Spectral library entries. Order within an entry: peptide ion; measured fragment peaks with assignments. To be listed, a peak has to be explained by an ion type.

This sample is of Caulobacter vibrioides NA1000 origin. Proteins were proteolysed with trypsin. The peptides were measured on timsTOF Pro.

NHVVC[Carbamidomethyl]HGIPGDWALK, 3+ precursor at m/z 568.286
235.081 -> 4 [b2-17]
252.107 -> 13 [b2]
270.106 -> 5 [int. PGD]
351.177 -> 10 [b3]
450.246 -> 5 [b4]
450.709 -> 7 [b8-17^2]
456.186 -> 5 [int. PGDW]
517.314 -> 7 [y4]
527.224 -> 18 [int. PGDWA]
530.271 -> 4 [y14^3]
610.275 -> 9 [b5]
640.311 -> 9 [int. PGDWAL]
719.342 -> 15 [a6]
747.333 -> 15 [b6]
786.412 -> 100 [y7]
787.332 -> 12 [b7-17]
804.355 -> 61 [b7]
889.445 -> 32 [a8]
899.489 -> 8 [y8]
917.439 -> 45 [b8]
956.520 -> 11 [y9]
1093.570 -> 4 [y10]
1352.673 -> 8 [y12]
1451.752 -> 8 [y13]
1702.847 -> 51 [precursor]
ID confidence: confident, 99%

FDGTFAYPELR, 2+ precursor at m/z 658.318
235.106 -> 7 [a2]
263.100 -> 7 [b2]
274.102 -> 4 [int. DGT]
288.201 -> 14 [y2]
320.124 -> 6 [b3]
340.185 -> 4 [int. PEL]
377.183 -> 4 [int. GTFA]
393.173 -> 5 [a4]
403.162 -> 21 [b4-18]
421.172 -> 19 [b4]
497.270 -> 24 [y4-17]
514.298 -> 100 [y4]
550.230 -> 8 [b5-18]
621.265 -> 7 [b6-18]
639.275 -> 5 [b6]
677.359 -> 81 [y5]
748.399 -> 89 [y6]
784.327 -> 5 [b7-18]
895.466 -> 72 [y7]
996.517 -> 6 [y8]
1035.522 -> 10 [y9-18]
1053.535 -> 29 [y9]
1168.555 -> 4 [y10]
ID confidence: confident, 99%

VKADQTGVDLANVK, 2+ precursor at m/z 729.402
228.169 -> 1 [b2]
299.205 -> 1 [b3]
360.223 -> 2 [y3]
414.236 -> 3 [b4]
431.261 -> 3 [y4]
542.292 -> 2 [b5]
544.346 -> 5 [y5]
643.341 -> 3 [b6]
659.371 -> 3 [y6]
671.352 -> 1 [y13-17^2]
799.427 -> 2 [b8]
815.459 -> 4 [y8]
914.456 -> 3 [b9]
916.509 -> 4 [y9]
1044.564 -> 2 [y10]
1098.583 -> 1 [b11]
1159.599 -> 3 [y11]
1212.617 -> 3 [b12]
1230.631 -> 5 [y12]
1311.690 -> 2 [b13]
1358.729 -> 7 [y13]
1457.796 -> 100 [precursor]
ID confidence: confident, 99%

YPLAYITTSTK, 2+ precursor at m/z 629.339
211.143 -> 4 [int. PL]
261.125 -> 4 [b2]
282.181 -> 12 [int. PLA]
335.191 -> 5 [y3]
374.207 -> 8 [b3]
417.248 -> 9 [a4]
436.240 -> 4 [y4]
445.244 -> 12 [b4]
537.286 -> 20 [y5]
608.306 -> 4 [b5]
620.339 -> 5 [precursor-18^2]
650.373 -> 18 [y6]
813.436 -> 29 [y7]
884.474 -> 58 [y8]
997.563 -> 19 [y9]
1094.606 -> 74 [y10]
1257.677 -> 100 [precursor]
ID confidence: confident, 99%